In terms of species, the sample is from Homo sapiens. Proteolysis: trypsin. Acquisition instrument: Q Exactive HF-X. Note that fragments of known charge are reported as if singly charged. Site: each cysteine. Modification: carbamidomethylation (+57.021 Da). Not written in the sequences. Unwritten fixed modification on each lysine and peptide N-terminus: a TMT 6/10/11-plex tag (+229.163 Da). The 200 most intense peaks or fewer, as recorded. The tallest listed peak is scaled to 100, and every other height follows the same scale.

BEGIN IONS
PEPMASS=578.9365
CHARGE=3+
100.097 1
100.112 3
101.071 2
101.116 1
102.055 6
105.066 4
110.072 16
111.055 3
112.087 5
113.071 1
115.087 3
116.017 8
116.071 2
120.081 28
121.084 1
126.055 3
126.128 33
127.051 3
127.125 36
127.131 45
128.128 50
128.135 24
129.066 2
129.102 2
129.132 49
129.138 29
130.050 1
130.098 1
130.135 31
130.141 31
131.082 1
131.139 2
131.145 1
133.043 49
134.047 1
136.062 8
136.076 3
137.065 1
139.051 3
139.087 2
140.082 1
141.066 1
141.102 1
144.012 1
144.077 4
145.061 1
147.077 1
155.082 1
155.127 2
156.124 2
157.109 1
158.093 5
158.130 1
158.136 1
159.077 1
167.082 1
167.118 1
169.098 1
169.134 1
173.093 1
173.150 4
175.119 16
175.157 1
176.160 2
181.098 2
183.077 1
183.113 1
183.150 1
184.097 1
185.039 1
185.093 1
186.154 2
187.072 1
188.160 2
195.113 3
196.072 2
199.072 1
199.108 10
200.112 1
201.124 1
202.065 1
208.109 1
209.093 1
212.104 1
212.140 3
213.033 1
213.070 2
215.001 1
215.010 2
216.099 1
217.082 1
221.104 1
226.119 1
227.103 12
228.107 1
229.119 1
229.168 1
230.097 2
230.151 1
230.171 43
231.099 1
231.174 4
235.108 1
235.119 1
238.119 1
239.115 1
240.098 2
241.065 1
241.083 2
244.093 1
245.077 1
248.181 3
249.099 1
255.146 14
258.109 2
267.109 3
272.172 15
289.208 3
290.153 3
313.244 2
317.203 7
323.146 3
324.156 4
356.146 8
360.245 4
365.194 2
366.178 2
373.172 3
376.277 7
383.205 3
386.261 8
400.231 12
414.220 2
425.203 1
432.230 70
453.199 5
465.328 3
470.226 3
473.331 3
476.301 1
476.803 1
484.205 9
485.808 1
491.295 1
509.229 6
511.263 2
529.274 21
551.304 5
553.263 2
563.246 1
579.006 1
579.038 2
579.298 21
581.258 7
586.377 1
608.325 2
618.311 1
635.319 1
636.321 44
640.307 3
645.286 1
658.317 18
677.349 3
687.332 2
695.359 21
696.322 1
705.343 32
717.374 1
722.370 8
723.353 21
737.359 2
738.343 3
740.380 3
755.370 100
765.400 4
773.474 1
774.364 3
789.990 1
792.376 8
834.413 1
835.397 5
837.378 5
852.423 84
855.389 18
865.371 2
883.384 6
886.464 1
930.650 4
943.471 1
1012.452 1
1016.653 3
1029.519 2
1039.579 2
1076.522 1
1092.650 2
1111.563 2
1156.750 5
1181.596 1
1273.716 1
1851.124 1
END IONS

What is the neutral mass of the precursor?
1733.788 Da, obtained as 3 × (m/z − 1.00728).

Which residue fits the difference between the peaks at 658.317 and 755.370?
The separation is 97.053, consistent with proline (P) at residue mass 97.053.

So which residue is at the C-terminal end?
Residue: arginine (R).

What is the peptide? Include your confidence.
SDFGSCPPEEQPR
Est. probability: 99%

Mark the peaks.
175.119 -> y1, 272.172 -> y2, 400.231 -> y3, 529.274 -> y4, 658.317 -> y5, 755.370 -> y6, 852.423 -> y7, 1012.452 -> y8, 317.203 -> b1, 432.230 -> b2, 636.321 -> b4, 723.353 -> b5, 883.384 -> b6, 157.109 -> y1-H2O, 158.093 -> y1-NH3, 255.146 -> y2-NH3, 383.205 -> y3-NH3, 511.263 -> y4-H2O, 640.307 -> y5-H2O, 737.359 -> y6-H2O, 738.343 -> y6-NH3, 834.413 -> y7-H2O, 835.397 -> y7-NH3, 414.220 -> b2-H2O, 618.311 -> b4-H2O, 705.343 -> b5-H2O, 865.371 -> b6-H2O, 289.208 -> a1, 551.304 -> a3, 608.325 -> a4, 695.359 -> a5, 855.389 -> a6, 127.051 -> int(GS-H2O), 145.061 -> int(GS), 167.118 -> int(PP-CO), 195.113 -> int(PP), 199.108 -> int(PE-CO), 209.093 -> int(PE-H2O), 226.119 -> int(QP), 227.103 -> int(PE), 240.098 -> int(EQ-H2O), 258.109 -> int(EQ), 324.156 -> int(PPE), 356.146 -> int(PEE), 453.199 -> int(PPEE), 484.205 -> int(PEEQ), 581.258 -> int(PPEEQ), 101.071 -> imm(Q), 102.055 -> imm(E), 112.087 -> imm(R-NH3), 120.081 -> imm(F), 133.043 -> imm(C(cam)), 230.171 -> cleaved tag, 126.128 -> reporter, 127.125 -> reporter, 127.131 -> reporter, 128.128 -> reporter, 128.135 -> reporter, 129.132 -> reporter, 129.138 -> reporter, 130.135 -> reporter, 130.141 -> reporter, 131.139 -> reporter, 131.145 -> reporter, 121.084 -> imm(F) isotope, 134.047 -> imm(C(cam)) isotope, 200.112 -> int(PE-CO) isotope, 228.107 -> int(PE) isotope, 231.174 -> cleaved tag isotope

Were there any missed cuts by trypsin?
Zero.

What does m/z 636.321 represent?
The annotation at m/z 636.321 is b4, which stands for the first 4 residues (SDFG), charge 1+.

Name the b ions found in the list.
b1, b2, b4, b5 and b6.

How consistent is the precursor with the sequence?
Theoretical m/z = 578.9367, thus error = -0.3 ppm.